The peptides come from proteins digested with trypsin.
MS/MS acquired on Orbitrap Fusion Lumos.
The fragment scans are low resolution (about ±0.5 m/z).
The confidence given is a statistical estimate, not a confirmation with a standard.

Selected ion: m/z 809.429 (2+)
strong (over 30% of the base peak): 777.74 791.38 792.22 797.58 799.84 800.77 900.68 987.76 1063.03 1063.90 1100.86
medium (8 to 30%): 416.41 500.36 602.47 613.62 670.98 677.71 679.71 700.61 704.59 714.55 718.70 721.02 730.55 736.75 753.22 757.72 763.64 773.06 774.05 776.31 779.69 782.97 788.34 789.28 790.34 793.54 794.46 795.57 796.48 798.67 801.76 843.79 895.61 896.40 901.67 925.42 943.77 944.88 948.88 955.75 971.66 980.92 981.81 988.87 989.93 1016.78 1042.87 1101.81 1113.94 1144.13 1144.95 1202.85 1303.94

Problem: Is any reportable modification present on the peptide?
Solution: None to report.

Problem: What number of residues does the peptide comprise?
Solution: The peptide has 16 residues.

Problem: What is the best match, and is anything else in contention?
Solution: {"AMTTIISGLQGETPAK": "near certain, 99%"}

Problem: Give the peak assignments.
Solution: y4 (416.41); b5-H2O (500.36); y6 (602.47); b6-H2O (613.62); b7-H2O (700.61); b7 (718.70); y7 (730.55); y8 (843.79); y9 (900.68); y9 M+1 (901.67); y10 (987.76); y10 M+1 (988.87); b10 (1016.78); y11 (1100.86); y11 M+1 (1101.81); b12 (1202.85); b13 (1303.94)

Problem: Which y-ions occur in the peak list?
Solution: y4, y6, y7, y8, y9, y10 and y11.